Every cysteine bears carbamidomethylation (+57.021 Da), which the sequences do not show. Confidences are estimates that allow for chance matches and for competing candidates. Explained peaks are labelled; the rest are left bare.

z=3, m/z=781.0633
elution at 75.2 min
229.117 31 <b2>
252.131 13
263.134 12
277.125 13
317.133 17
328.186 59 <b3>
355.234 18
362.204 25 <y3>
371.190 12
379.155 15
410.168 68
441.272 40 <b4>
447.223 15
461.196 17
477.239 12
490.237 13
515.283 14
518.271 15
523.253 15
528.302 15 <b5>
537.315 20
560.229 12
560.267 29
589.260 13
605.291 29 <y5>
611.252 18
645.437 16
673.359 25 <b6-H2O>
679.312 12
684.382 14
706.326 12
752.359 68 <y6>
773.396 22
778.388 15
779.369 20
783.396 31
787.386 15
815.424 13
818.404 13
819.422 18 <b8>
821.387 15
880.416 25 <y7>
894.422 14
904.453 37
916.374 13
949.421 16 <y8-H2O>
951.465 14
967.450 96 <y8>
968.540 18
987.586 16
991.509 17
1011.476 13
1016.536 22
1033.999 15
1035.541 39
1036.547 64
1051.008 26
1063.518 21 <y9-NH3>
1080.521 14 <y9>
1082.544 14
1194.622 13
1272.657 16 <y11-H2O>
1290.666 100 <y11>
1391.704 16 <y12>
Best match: DLVLSYGAMTPLLSQFNENTK 0.99
Monoisotopic mass: 2340.1671 Da; Error: +0.4 ppm; Bonds covered: 13 of 20; Residues whose order the peaks leave open: D1-L2, Y6-A8, P11-L12, N17-E18, N19-K21

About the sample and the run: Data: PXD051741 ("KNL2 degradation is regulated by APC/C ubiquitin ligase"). Sample species: Arabidopsis thaliana. Sample conditions: extract: IgG bead affinity purification, in-gel tryptic digest. The protease here was trypsin. The mass spectrometer used for acquisition was maXis.